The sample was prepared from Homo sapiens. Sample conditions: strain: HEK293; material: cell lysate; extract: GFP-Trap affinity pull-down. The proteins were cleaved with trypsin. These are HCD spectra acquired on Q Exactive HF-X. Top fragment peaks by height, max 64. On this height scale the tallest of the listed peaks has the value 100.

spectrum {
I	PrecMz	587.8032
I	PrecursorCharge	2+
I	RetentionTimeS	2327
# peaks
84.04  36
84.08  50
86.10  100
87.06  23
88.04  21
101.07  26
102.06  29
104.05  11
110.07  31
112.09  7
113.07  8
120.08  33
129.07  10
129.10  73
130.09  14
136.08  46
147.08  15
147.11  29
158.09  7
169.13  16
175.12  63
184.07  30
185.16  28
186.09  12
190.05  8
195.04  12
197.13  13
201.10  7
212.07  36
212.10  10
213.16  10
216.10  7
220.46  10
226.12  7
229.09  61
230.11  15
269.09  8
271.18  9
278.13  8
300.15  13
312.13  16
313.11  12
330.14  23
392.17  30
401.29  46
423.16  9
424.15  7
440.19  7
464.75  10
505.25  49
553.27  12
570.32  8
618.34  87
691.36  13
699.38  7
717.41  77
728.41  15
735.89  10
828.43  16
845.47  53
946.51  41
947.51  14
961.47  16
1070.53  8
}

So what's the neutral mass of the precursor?
By the relation M = (m/z − 1.00728) × 2, M is 1173.592 Da.

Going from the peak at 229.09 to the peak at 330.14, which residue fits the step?
The residue matching the gap of 101.05 is threonine (T), residue mass 101.05.

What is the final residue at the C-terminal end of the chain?
R, arginine.

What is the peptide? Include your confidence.
NNTQVLINCR
Conf.: very strong

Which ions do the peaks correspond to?
mz,ion
86.10,imm(L/I)
618.34,y5
717.41,y6
175.12,y1
229.09,b2
845.47,y7
505.25,y4
946.51,y8
212.07,b2-NH3
84.04,imm(Q-NH3)
392.17,y3
185.16,internal VL-CO
101.07,imm(Q)
330.14,b3
87.06,a1
828.43,y7-NH3
312.13,b3-H2O
230.11,internal TQ
313.11,b3-NH3
464.75,y8-H2O²⁺
213.16,internal VL
212.10,internal TQ-H2O
278.13,y2
216.10,internal NT
201.10,a2
112.09,imm(R-NH3)
158.09,y1-NH3
440.19,b4-H2O